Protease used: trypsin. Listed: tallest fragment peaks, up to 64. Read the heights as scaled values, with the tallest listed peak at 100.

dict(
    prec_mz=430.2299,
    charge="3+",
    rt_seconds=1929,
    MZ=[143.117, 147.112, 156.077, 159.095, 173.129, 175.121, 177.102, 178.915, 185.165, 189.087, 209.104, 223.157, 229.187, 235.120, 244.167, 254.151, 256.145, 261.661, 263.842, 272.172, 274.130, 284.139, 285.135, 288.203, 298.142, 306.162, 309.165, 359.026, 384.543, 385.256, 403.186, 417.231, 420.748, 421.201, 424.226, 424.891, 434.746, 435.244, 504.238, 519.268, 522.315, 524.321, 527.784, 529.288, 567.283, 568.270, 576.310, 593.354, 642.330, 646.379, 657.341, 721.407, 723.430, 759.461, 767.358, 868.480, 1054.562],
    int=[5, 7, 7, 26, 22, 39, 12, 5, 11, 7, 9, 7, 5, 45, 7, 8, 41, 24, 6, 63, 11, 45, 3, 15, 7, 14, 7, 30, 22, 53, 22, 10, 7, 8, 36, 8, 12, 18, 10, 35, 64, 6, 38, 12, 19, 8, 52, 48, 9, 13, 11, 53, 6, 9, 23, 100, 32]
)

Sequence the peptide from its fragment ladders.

The 3+ precursor ion, m/z 430.2299, has neutral mass 1287.668 Da.

Here is the y series, read from the C-terminus and starting from water plus a proton (19.018):
y1 175.121: +156.103 = R
y2 272.172: +97.051 = P
y3 385.256: +113.084 = L/I
y4 522.315: +137.059 = H
y5 593.354: +71.039 = A
y6 721.407: +128.053 = Q
y7 868.480: +147.073 = F
y8 1054.562: +186.082 = W
From the final y ion to the whole peptide (MH+): 234.11 = a gap that fits A + Y, or F + S, or H + P (order open)

b series read N-terminus first; origin at a proton (1.007):
b2 235.120: +234.113 = a gap that fits A + Y, or F + S, or H + P (order open)
b3 421.201: +186.081 = W
b4 568.270: +147.069 = F
b6 767.358: +199.088 = a gap that fits A + Q (order open)

Result: [gap 234.113]WFQAHLPR, incomplete where a mass is shown. L is written for L/I.

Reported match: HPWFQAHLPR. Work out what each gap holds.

The gap of 234.113 is HP, calculated 234.112.
The whole peptide comes to 1287.663 Da, against 1287.668 measured.

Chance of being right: 99%
Peak annotations: 175.121 y1, 272.172 y2, 385.256 y3, 522.315 y4, 261.661 y4(2+), 593.354 y5, 721.407 y6, 868.480 y7, 434.746 y7(2+), 1054.562 y8, 527.784 y8(2+), 576.310 y9(2+), 384.543 y9(3+), 235.120 b2, 421.201 b3, 568.270 b4, 767.358 b6, 519.268 y8-17(2+), 403.186 b3-18, 424.226 parent-18(3+), 209.104 int AH, 256.145 int PW-28, 284.139 int PW